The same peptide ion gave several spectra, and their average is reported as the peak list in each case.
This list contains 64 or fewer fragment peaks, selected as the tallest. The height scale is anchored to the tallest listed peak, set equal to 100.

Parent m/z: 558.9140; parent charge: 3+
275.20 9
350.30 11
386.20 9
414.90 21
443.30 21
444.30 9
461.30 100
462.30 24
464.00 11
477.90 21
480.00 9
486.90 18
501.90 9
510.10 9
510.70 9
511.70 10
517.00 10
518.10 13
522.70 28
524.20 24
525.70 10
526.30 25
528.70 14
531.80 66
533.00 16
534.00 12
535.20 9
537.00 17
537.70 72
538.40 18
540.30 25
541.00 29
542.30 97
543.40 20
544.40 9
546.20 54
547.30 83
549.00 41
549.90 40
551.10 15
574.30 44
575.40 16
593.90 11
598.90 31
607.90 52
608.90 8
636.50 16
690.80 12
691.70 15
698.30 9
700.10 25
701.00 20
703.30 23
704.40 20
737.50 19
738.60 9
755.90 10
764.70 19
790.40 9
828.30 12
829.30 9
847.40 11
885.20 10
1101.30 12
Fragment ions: 275.20 -> y2 | 461.30 -> y4 | 574.30 -> y5 | 703.30 -> y6 | 790.40 -> y7 | 847.40 -> y8 | 700.10 -> y13^2 | 350.30 -> b6^2 | 828.30 -> b7 | 414.90 -> b7^2 | 885.20 -> b8 | 486.90 -> b9^2 | 1101.30 -> b10 | 607.90 -> b11^2 | 636.50 -> b12^2 | 386.20 -> y3-H2O | 477.90 -> b9-H2O^2 | 598.90 -> b11-H2O^2 | 443.30 -> b8^2 or y4-H2O | 542.30 -> b10-H2O^2 or a5 | 764.70 -> y14^2 or b14^2 | 462.30 -> y4 M+1 | 575.40 -> y5 M+1
Top hit: M[Oxidation]EGHVEEGSELGEQK - 99%
Bonds covered: 9 of 14 | Taxon: Rattus norvegicus | Order not fixed by the main ion series: M1-E2, G3-E6, Q14-K15

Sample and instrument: The biological material was derived from Rattus norvegicus. The method of fragmentation was CID. Low-resolution MS/MS; allow 0.5 m/z on fragment masses.